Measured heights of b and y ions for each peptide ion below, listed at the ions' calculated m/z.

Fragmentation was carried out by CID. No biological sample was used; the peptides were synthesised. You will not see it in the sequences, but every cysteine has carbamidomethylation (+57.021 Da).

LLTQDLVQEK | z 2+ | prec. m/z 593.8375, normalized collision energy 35
227.175=19 [b2] | 276.155=6 [y2] | 308.687=1 [y5^2+] | 328.223=8 [b3] | 366.200=1 [y6^2+] | 404.214=22 [y3] | 430.230=2 [y7^2+] | 456.282=3 [b4] | 480.753=72 [y8^2+] | 503.282=19 [y4] |
537.295=8 [y9^2+] | 571.309=9 [b5] | 616.366=13 [y5] | 684.393=7 [b6] | 731.393=33 [y6] | 783.461=13 [b7] | 859.452=22 [y7] | 911.520=5 [b8] | 960.500=100 [y8] | 1040.562=6 [b9] |
1073.584=3 [y9]

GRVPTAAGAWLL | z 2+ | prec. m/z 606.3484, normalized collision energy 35
214.130=1 [b2] | 245.186=5 [y2] | 291.672=1 [b6^2+] | 313.198=2 [b3] | 355.701=1 [b8^2+] | 391.219=1 [b9^2+] | 410.251=1 [b4] | 431.265=4 [y3] | 484.259=17 [b10^2+] | 502.302=1 [y4] |
511.299=1 [b5] | 540.801=100 [b11^2+] | 559.324=2 [y5] | 577.838=2 [y11^2+] | 582.336=4 [b6] | 630.361=2 [y6] | 653.373=6 [b7] | 701.398=1 [y7] | 710.394=1 [b8] | 781.432=10 [b9] |
899.499=2 [y9] | 967.511=15 [b10] | 998.567=1 [y10] | 1080.595=1 [b11]

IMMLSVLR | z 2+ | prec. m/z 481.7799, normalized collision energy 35
175.119=2 [y1] | 245.132=32 [b2] | 288.203=4 [y2] | 294.197=1 [y5^2+] | 359.718=4 [y6^2+] | 376.172=15 [b3] | 387.271=6 [y3] | 425.238=2 [y7^2+] | 474.303=23 [y4] | 489.256=2 [b4] |
576.288=2 [b5] | 587.388=22 [y5] | 675.357=2 [b6] | 718.428=100 [y6] | 788.441=2 [b7] | 849.469=6 [y7]

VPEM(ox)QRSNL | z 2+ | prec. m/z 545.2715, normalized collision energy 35
197.128=2 [b2] | 246.145=1 [y2] | 309.172=1 [y5^2+] | 326.171=2 [b3] | 333.177=1 [y3] | 379.187=1 [b6^2+] | 382.690=1 [y6^2+] | 422.703=1 [b7^2+] | 473.206=2 [b4] | 479.724=8 [b8^2+] |
489.278=11 [y4] | 495.737=100 [y8^2+] | 601.265=1 [b5] | 617.337=3 [y5] | 757.366=1 [b6] | 764.372=4 [y6] | 844.398=1 [b7] | 893.415=7 [y7] | 958.441=1 [b8] | 990.467=2 [y8]

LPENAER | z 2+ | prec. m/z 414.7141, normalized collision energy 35
175.119=6 [y1] | 211.144=4 [b2] | 304.162=2 [y2] | 309.646=1 [y5^2+] | 340.187=3 [b3] | 358.172=100 [y6^2+] | 375.199=2 [y3] | 454.230=1 [b4] | 489.242=5 [y4] | 525.267=1 [b5] |
618.284=15 [y5] | 654.309=5 [b6] | 715.337=11 [y6]